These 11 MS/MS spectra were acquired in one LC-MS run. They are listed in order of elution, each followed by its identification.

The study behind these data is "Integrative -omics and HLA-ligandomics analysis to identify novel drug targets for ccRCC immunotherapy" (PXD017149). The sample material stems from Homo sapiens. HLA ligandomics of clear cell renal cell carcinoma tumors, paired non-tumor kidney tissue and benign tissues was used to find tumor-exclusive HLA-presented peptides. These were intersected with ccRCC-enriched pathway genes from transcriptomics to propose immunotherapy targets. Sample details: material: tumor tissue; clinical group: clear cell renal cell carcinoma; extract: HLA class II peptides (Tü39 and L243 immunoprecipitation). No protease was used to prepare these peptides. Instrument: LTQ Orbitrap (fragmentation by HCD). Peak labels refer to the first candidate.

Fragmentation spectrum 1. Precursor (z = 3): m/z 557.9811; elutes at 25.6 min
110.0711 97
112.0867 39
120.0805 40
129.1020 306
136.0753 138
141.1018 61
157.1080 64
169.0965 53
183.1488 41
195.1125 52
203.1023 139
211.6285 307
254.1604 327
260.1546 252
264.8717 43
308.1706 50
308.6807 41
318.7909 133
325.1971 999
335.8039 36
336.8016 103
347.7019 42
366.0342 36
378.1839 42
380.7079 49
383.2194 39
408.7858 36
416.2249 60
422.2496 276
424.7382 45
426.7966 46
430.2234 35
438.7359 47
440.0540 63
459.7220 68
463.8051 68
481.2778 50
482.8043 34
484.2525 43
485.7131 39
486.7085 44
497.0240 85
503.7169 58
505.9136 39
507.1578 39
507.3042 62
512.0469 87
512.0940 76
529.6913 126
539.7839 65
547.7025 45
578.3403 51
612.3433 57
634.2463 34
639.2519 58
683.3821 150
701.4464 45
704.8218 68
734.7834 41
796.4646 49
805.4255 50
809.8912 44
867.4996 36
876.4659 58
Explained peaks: 484.2525 [y5] | 612.3433 [y6] | 683.3821 [y7] | 796.4646 [y8] | 867.4996 [y9] | 805.4255 [b7] | 876.4659 [b8] | 438.7359 [b8(2+)] | 430.2234 [b8-NH3(2+)] | 110.0711 [imm. H] | 112.0867 [imm. R-NH3] | 136.0753 [imm. Y]
Suggested sequence: TRKAYGQALAKLGHAS
Estimated confidence: 0.90
Explained intensity: 14%; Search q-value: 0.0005

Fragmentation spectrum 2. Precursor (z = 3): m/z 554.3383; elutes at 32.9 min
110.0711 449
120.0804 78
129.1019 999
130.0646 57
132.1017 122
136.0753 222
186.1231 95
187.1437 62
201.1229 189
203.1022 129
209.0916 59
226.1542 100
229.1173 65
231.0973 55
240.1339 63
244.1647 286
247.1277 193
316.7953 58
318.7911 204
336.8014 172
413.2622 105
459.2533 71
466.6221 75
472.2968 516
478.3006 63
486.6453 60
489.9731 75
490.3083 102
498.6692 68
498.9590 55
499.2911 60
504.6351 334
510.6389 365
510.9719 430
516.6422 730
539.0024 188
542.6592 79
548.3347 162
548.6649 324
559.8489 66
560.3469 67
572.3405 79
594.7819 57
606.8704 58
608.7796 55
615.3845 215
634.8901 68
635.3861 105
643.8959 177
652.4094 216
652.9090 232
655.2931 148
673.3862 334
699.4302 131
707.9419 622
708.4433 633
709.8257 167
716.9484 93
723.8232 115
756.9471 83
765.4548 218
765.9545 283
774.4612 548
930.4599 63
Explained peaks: 132.1017 [y1] | 247.1277 [y2] | 413.2622 [b6(2+)] | 615.3845 [b9(2+)] | 643.8959 [b10(2+)] | 707.9419 [b11(2+)] | 765.4548 [b12(2+)] | 229.1173 [y2-H2O] | 606.8704 [b9-NH3(2+)] | 634.8901 [b10-H2O(2+)] | 635.3861 [b10-NH3(2+)] | 699.4302 [b11-NH3(2+)] | 756.9471 [b12-NH3(2+)] | 548.3347 [precursor-H2O(3+)] | 548.6649 [precursor-NH3(3+)] | 136.0753 [imm. Y] | 708.4433 [b11(2+) M+1] | 765.9545 [b12(2+) M+1]
Suggested sequence: KVRVWRYLKGKDL
Estimated confidence: 0.99
Explained intensity: 31%; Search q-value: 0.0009

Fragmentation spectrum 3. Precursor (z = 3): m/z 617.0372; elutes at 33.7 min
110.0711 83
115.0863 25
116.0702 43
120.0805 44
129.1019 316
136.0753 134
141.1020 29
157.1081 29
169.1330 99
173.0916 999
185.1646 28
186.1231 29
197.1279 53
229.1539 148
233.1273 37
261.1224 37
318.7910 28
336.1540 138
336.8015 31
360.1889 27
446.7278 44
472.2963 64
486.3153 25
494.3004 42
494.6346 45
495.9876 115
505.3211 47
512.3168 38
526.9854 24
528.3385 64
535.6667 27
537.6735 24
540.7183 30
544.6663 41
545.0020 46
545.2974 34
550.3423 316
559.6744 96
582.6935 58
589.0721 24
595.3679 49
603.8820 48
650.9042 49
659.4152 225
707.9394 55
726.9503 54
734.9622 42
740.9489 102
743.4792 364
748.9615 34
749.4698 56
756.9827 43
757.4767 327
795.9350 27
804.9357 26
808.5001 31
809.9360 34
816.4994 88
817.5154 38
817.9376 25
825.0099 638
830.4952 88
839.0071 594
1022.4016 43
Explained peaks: 173.0916 [y2] | 336.1540 [y3] | 486.3153 [b8(2+)] | 595.3679 [b10(2+)] | 659.4152 [b11(2+)] | 707.9394 [b12(2+)] | 757.4767 [b13(2+)] | 839.0071 [b14(2+)] | 650.9042 [b11-NH3(2+)] | 748.9615 [b13-NH3(2+)] | 830.4952 [b14-NH3(2+)] | 169.1330 [internal PV-CO] | 197.1279 [internal PV] | 233.1273 [internal YP-CO] | 261.1224 [internal YP] | 360.1889 [internal PVY] | 120.0805 [imm. F] | 136.0753 [imm. Y] | 749.4698 [b13-NH3(2+) M+1]
Suggested sequence: RFKAIKARFAKPVYPG
Estimated confidence: 0.90
Explained intensity: 46%; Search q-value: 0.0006

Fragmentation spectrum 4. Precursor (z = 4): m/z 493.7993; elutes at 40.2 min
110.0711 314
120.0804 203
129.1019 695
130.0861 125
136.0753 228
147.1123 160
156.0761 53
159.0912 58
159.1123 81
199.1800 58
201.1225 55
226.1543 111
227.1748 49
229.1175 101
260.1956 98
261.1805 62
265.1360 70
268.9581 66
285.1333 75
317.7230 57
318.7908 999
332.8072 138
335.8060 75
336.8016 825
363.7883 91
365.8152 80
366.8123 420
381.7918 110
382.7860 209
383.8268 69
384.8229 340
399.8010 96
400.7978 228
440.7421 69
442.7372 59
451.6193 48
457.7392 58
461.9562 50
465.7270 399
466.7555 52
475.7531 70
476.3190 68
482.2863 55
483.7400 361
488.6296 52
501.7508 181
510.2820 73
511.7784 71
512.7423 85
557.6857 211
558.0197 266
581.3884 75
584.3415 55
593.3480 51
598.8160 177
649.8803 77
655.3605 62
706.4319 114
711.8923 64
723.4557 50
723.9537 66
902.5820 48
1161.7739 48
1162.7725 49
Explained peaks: 147.1123 [y1] | 260.1956 [y2] | 476.3190 [y8(2+)] | 1161.7739 [y10] | 581.3884 [y10(2+)] | 723.4557 [y12(2+)] | 557.6857 [y14(3+)] | 129.1019 [y1-H2O] | 130.0861 [y1-NH3] | 159.1123 [a2] | 110.0711 [imm. H] | 120.0804 [imm. F] | 558.0197 [y14(3+) M+1] | 723.9537 [y12(2+) M+1] | 1162.7725 [y10 M+1]
Suggested sequence: VSDPKFHPLHSKIIIIK
Estimated confidence: 0.90
Explained intensity: 26%; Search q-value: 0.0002

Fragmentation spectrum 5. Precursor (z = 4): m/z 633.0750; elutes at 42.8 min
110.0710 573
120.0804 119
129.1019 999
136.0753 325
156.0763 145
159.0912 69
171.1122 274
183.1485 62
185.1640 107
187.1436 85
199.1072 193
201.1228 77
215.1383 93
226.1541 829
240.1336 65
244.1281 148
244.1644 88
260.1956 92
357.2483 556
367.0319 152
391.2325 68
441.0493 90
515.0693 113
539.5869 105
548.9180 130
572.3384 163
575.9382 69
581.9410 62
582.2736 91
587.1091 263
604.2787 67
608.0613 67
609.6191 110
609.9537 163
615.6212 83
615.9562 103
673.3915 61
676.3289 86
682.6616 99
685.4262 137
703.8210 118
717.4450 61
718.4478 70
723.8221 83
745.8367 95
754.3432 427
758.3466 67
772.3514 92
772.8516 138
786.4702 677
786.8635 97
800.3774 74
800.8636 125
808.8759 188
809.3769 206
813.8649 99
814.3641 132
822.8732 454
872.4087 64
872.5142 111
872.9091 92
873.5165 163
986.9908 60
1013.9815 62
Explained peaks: 260.1956 [y2] | 357.2483 [y3] | 572.3384 [y5] | 685.4262 [y6] | 786.4702 [y7] | 986.9908 [y17(2+)] | 199.1072 [b2] | 754.3432 [b13(2+)] | 822.8732 [b14(2+)] | 548.9180 [b14(3+)] | 872.4087 [b15(2+)] | 581.9410 [b15(3+)] | 615.6212 [b16(3+)] | 745.8367 [b13-NH3(2+)] | 813.8649 [b14-H2O(2+)] | 814.3641 [b14-NH3(2+)] | 1013.9815 [b18-H2O(2+)] | 171.1122 [a2] | 187.1436 [internal TL-CO] | 201.1228 [internal VT] | 215.1383 [internal TL] | 226.1541 [internal PK] | 244.1281 [internal KD] | 110.0710 [imm. H] | 136.0753 [imm. Y] | 582.2736 [b15(3+) M+1] | 615.9562 [b16(3+) M+1] | 872.9091 [b15(2+) M+1]
Suggested sequence: TPTEKDEYACRVNHVTLSQPKI
Estimated confidence: 0.90
Explained intensity: 56%; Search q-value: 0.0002

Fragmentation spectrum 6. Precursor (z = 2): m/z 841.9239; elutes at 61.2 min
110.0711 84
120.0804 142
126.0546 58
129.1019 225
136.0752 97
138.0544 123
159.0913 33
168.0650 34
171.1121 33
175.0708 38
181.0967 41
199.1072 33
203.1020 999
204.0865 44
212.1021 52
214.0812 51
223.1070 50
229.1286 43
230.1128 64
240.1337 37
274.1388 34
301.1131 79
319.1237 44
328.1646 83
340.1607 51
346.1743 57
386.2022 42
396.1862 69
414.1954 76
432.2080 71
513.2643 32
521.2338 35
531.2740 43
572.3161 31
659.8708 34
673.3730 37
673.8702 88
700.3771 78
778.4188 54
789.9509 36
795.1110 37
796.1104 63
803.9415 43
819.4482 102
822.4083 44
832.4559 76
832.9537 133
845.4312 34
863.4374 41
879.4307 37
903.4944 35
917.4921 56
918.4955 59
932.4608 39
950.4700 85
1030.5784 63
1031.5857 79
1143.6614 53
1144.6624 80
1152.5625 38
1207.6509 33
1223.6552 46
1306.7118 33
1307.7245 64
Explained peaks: 203.1020 [y2] | 274.1388 [y3] | 1152.5625 [y11] | 175.0708 [b2] | 319.1237 [b4] | 432.2080 [b5] | 531.2740 [b6] | 214.0812 [b3-H2O] | 301.1131 [b4-H2O] | 414.1954 [b5-H2O] | 513.2643 [b6-H2O] | 136.0752 [imm. Y] | 159.0913 [imm. W]
Suggested sequence: SSGSLVSYKSWGIGAPS
Estimated confidence: 0.90
Explained intensity: 35%; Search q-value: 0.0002

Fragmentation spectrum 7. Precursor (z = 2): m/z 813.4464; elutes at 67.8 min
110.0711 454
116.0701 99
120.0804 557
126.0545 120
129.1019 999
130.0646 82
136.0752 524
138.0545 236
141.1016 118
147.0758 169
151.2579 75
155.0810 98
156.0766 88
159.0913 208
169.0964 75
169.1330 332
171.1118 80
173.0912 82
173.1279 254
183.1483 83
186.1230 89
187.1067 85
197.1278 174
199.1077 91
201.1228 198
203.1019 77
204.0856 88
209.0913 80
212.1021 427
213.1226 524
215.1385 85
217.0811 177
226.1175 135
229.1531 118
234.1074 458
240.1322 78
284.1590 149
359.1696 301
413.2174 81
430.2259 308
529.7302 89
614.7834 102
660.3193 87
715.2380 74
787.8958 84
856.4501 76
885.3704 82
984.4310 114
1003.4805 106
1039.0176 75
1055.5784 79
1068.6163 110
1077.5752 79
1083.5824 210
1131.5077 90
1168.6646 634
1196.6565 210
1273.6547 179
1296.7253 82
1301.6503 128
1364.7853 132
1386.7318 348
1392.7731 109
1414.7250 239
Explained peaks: 147.0758 [y1] | 234.1074 [y2] | 430.2259 [y4] | 1068.6163 [y10] | 1296.7253 [y12] | 201.1228 [b2] | 856.4501 [b8] | 1083.5824 [b10] | 1196.6565 [b11] | 1392.7731 [b13] | 217.0811 [y2-NH3] | 173.1279 [a2] | 1055.5784 [a10] | 1168.6646 [a11] | 1364.7853 [a13]
Suggested sequence: TVEDIAARLNIPVSQ
Estimated confidence: 0.99
Explained intensity: 27%; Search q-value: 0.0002

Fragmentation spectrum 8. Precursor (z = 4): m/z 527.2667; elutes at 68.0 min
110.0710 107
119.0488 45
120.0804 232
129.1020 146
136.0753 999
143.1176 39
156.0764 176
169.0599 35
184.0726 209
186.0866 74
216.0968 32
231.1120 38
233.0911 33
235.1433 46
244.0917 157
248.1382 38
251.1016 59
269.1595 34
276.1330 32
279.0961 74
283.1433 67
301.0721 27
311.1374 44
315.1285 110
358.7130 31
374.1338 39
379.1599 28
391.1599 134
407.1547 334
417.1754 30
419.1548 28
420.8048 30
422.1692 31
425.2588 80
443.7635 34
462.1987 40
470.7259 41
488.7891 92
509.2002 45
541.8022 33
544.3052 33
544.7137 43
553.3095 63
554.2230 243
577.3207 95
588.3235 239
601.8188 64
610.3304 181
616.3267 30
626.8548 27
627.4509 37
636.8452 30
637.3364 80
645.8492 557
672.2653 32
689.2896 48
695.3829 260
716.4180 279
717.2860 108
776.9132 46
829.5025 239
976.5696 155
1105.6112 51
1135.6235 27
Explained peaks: 156.0764 [y1] | 269.1595 [y2] | 425.2588 [y3] | 588.3235 [y4] | 716.4180 [y5] | 358.7130 [y5(2+)] | 829.5025 [y6] | 976.5696 [y7] | 488.7891 [y7(2+)] | 1105.6112 [y8] | 553.3095 [y8(2+)] | 610.3304 [y9(2+)] | 645.8492 [y10(2+)] | 695.3829 [y11(2+)] | 776.9132 [y12(2+)] | 279.0961 [b2] | 407.1547 [b3] | 554.2230 [b4] | 717.2860 [b5] | 544.3052 [y8-H2O(2+)] | 601.8188 [y9-NH3(2+)] | 636.8452 [y10-H2O(2+)] | 637.3364 [y10-NH3(2+)] | 251.1016 [a2] | 379.1599 [a3] | 689.2896 [a5] | 186.0866 [internal AN] | 216.0968 [internal DQ-CO] | 244.0917 [internal DQ] | 248.1382 [internal QF-CO] | 276.1330 [internal QF] | 283.1433 [internal FY-CO] | 311.1374 [internal FY] | 315.1285 [internal ANE] | 391.1599 [internal DQF] | 462.1987 [internal ANEF] | 110.0710 [imm. H] | 120.0804 [imm. F] | 136.0753 [imm. Y]
Suggested sequence: YDQFYVANEFLKYRLH
Estimated confidence: 0.99
Explained intensity: 82%; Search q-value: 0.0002

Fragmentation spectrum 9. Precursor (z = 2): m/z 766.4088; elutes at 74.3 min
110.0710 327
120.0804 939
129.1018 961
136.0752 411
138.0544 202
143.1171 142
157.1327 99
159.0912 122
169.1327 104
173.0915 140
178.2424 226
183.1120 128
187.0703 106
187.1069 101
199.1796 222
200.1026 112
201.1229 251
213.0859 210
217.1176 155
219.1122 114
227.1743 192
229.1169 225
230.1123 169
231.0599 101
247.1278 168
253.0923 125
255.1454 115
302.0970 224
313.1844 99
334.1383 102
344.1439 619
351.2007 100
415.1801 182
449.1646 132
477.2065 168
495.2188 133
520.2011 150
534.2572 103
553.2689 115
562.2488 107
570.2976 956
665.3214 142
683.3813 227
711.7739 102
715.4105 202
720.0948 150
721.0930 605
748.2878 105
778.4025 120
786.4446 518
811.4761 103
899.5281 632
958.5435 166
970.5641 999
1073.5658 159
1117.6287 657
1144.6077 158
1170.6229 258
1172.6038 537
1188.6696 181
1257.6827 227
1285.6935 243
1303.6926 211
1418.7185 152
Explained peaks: 247.1278 [y2] | 715.4105 [y6] | 786.4446 [y7] | 899.5281 [y8] | 970.5641 [y9] | 1117.6287 [y10] | 1188.6696 [y11] | 1303.6926 [y12] | 1418.7185 [y13] | 229.1169 [b2] | 344.1439 [b3] | 415.1801 [b4] | 562.2488 [b5] | 1172.6038 [b11] | 1285.6935 [b12] | 201.1229 [a2] | 534.2572 [a5] | 1144.6077 [a11] | 1257.6827 [a12] | 187.0703 [internal DA] | 199.1796 [internal LL-CO] | 200.1026 [internal AQ] | 219.1122 [internal AF] | 227.1743 [internal LL] | 231.0599 [internal DD] | 302.0970 [internal DDA] | 313.1844 [internal AQL] | 334.1383 [internal DAF] | 449.1646 [internal DDAF] | 120.0804 [imm. F]
Suggested sequence: IDDAFALARAQLLD
Estimated confidence: 0.99
Explained intensity: 54%; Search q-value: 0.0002

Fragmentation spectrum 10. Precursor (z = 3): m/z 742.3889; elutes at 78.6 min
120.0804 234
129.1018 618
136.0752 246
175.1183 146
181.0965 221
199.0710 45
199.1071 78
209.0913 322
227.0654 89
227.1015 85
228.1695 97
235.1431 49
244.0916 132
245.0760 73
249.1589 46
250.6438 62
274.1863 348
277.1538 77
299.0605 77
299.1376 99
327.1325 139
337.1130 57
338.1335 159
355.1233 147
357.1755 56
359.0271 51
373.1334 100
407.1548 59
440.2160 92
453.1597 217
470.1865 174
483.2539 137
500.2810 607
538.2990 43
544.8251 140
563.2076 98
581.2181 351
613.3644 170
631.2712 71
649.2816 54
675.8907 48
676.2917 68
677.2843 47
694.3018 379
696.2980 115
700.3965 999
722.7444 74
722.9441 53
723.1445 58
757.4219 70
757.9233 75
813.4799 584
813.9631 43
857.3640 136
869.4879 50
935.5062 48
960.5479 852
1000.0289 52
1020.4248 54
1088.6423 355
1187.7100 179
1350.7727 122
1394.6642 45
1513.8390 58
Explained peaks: 175.1183 [y1] | 274.1863 [y2] | 500.2810 [y4] | 250.6438 [y4(2+)] | 613.3644 [y5] | 700.3965 [y6] | 813.4799 [y7] | 960.5479 [y8] | 1088.6423 [y9] | 544.8251 [y9(2+)] | 1187.7100 [y10] | 1350.7727 [y11] | 675.8907 [y11(2+)] | 1513.8390 [y12] | 757.4219 [y12(2+)] | 813.9631 [y13(2+)] | 935.5062 [y15(2+)] | 1000.0289 [y16(2+)] | 227.1015 [b2] | 483.2539 [y4-NH3] | 209.0913 [b2-H2O] | 338.1335 [b3-H2O] | 453.1597 [b4-H2O] | 581.2181 [b5-H2O] | 694.3018 [b6-H2O] | 857.3640 [b7-H2O] | 1020.4248 [b8-H2O] | 1394.6642 [b11-H2O] | 199.1071 [a2] | 227.0654 [internal ED-H2O] | 228.1695 [internal VK] | 244.0916 [internal DQ] | 245.0760 [internal ED] | 249.1589 [internal LY-CO] | 277.1538 [internal LY] | 299.1376 [internal YY-CO] | 327.1325 [internal YY] | 355.1233 [internal EDQ-H2O] | 357.1755 [internal DQL] | 373.1334 [internal EDQ] | 440.2160 [internal LYY] | 470.1865 [internal PEDQ] | 538.2990 [internal YVKF] | 120.0804 [imm. F] | 136.0752 [imm. Y] | 757.9233 [y12(2+) M+1]
Suggested sequence: EPEDQLYYVKFLSLPEVR
Estimated confidence: 0.99
Explained intensity: 82%; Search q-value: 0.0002

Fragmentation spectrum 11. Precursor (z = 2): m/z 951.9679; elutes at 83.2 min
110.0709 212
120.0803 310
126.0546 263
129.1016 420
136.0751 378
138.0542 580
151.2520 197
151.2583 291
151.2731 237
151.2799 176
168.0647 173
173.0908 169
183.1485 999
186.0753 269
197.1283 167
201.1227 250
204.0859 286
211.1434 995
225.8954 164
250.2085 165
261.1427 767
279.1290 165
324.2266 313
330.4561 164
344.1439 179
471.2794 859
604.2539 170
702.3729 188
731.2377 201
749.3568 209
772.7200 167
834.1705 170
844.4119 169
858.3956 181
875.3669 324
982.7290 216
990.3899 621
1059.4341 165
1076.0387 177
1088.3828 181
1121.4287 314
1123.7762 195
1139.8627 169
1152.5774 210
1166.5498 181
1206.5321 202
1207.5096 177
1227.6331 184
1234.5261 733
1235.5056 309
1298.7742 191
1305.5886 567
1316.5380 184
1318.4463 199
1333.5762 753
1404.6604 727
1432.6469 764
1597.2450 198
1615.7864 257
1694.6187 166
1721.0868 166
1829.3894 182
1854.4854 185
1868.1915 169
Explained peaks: 261.1427 [y2] | 471.2794 [y4] | 875.3669 [b7] | 990.3899 [b8] | 1121.4287 [b9] | 1333.5762 [b11] | 1432.6469 [b12] | 1305.5886 [a11] | 1404.6604 [a12] | 324.2266 [internal PII] | 136.0751 [imm. Y]
Suggested sequence: GGYYRYDDMLVVPIIE
Estimated confidence: 0.90
Explained intensity: 32%; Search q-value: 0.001